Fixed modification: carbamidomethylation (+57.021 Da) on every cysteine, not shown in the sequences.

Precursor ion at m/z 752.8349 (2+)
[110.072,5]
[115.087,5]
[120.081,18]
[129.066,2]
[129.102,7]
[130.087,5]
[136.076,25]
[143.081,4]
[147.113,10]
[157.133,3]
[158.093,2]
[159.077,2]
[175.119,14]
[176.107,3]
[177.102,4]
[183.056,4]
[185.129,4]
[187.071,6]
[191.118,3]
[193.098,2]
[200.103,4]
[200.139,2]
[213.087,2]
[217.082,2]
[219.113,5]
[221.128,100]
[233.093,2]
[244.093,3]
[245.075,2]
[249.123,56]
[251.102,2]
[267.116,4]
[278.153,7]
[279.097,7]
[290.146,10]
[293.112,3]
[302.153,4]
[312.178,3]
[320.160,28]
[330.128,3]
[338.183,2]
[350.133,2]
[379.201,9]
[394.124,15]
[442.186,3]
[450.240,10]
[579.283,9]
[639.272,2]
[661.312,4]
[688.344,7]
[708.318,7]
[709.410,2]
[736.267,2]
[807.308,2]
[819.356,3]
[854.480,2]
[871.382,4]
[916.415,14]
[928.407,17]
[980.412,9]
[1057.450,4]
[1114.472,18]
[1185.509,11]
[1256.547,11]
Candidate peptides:
* TFAAGEGYEEATMK (confidence 99%)
Formula: C65H97N15O24S
Monoisotopic mass: 1503.6552 Da
Cleavages seen: 12 of 13
Protein match: non-specific serine/threonine protein kinase (LOC118277583, A0A9R0DGG8)
Observed mass: 1503.655 Da
Order not fixed by the main ion series: T1-F2
Fragment assignments: 221.128 a2, 249.123 b2, 320.160 b3, 136.076 Y immonium, 120.081 F immonium, 1114.472 y10, 928.407 y8, 1256.547 y12, 1185.509 y11, 147.113 y1, 450.240 y4, 379.201 y3, 579.283 y5, 129.102 y1-H2O, 708.318 y6, 278.153 y2, 187.071 internal-GE, 219.113 internal-FA, 115.087 internal-AA-CO, 130.087 y1-NH3, 143.081 internal-AA, 302.153 b3-H2O, 871.382 y7, 200.103 internal-AAG, 1057.450 y9, 244.093 internal-GEG, 330.128 internal-EEA, 191.118 internal-FA-CO, 293.112 internal-YE, 350.133 internal-EGY, 129.066 internal-AG, 159.077 internal-GE-CO

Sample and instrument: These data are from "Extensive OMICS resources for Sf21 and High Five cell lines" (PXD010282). The study's record names Spodoptera frugiperda and Trichoplusia ni. Recorded for this sample: strain: Sf21; material: cells; extract: tryptic peptides, high pH reversed-phase prefractionated; method: MaxQuant Andromeda peak list, HCD FTMS. Proteolysis was carried out with trypsin. Fragment peaks have been charge-reduced to 1+ wherever their charge could be determined.